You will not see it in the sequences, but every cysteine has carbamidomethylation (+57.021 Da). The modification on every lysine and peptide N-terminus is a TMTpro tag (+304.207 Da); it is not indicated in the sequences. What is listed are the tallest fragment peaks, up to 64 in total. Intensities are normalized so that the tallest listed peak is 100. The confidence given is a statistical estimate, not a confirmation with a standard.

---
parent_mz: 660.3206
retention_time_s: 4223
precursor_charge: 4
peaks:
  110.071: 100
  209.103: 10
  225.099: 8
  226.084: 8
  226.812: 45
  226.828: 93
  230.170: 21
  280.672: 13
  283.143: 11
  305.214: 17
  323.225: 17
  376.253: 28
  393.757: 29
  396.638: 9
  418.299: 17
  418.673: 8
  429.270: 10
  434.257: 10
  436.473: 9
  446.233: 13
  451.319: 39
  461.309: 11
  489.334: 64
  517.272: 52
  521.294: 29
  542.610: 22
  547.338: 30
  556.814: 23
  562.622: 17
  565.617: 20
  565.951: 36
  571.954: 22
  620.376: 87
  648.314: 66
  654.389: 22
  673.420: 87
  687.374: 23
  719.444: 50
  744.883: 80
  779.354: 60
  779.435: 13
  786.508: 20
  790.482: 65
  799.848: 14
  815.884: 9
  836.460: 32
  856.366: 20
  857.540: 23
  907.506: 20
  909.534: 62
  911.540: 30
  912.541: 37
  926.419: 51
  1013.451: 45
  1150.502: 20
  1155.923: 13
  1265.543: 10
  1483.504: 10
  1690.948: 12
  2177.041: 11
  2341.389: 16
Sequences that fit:
  AIMVAHNANFDHSFMMAAAER: very strong, 99%
Modifications: only the fixed ones
Matched intensity: 54%
Bond coverage: 16 of 20
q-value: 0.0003
Marked peaks: Imm-H (110.071) | b3 (620.376) | b11^2+ (744.883) | y6 (648.314) | b5 (790.482) | b2 (489.334) | b6-H2O (909.534) | y7 (779.354) | y5 (517.272) | y8 (926.419) | b4 (719.444) | y9 (1013.451) | b7^2+ (521.294) | b1 (376.253) | b8^2+ (556.814) | b10^2+ (687.374) | b12^3+ (542.610) | y10 (1150.502) | y15^2+ (856.366) | whole tag (305.214) | y4 (446.233) | y11 (1265.543) | internal-AH (209.103) | internal-HS (225.099)

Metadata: Proteolysis: trypsin. MS used: Orbitrap Fusion Lumos.